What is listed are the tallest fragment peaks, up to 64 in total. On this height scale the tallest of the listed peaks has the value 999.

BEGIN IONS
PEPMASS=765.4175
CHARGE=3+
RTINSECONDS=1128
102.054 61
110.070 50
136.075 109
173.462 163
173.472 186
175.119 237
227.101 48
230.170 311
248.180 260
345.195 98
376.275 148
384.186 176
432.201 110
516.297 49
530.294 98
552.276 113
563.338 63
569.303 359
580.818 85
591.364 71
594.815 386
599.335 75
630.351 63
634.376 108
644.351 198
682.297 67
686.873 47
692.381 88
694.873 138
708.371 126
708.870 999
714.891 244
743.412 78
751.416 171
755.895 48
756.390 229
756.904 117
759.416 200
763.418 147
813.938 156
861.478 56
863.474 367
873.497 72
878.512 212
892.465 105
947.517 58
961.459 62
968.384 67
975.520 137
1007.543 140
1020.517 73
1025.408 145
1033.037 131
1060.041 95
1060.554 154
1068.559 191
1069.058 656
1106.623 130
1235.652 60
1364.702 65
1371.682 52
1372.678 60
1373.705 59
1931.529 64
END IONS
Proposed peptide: [TMT6plex]-DNNK[TMT6plex]EEVELPVPAPER - 0.99
Modified residues: a TMT 6/10/11-plex tag on the N-terminus and a TMT 6/10/11-plex tag on K4
Molecular formula: C94[13C]8H166N24[15N]2O33
Mass error: -0.6 ppm
Intensity explained: 51%
Cleavages seen: 11 of 15
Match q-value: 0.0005
From protein: EDC4-like protein pdc1 beta-propeller domain-containing protein (CTHT_0007720, G0RYS4)
Location: 1069-1084
Fragment annotation: 708.870 -> b8++; 594.815 -> b6++; 863.474 -> b11++; 569.303 -> y5; 230.170 -> intact tag; 175.119 -> y1; 878.512 -> y8; 759.416 -> parent-H2O+++; 644.351 -> b7++; 384.186 -> y3-NH3; 813.938 -> b10++; 1060.554 -> b15++; 1007.543 -> y9; 975.520 -> y15++; 1106.623 -> y10; 756.904 -> b9-NH3++; 552.276 -> y5-NH3; 530.294 -> b5++; 345.195 -> b1; 1364.702 -> y12; 102.054 -> immonium E; 1235.652 -> y11; 947.517 -> b13++; 861.478 -> y13++; 227.101 -> int PE

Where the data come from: The analysed material came from Thermochaetoides thermophila. The sample: strain: CGMCC 3.17990; material: mycelium; medium: CCM medium; time: 3 days growth; temperature: 30, 50 and 55 °C mixed in one TMT set; fraction: 5. The digest was prepared with trypsin. Run on Q Exactive Plus, fragmented with HCD.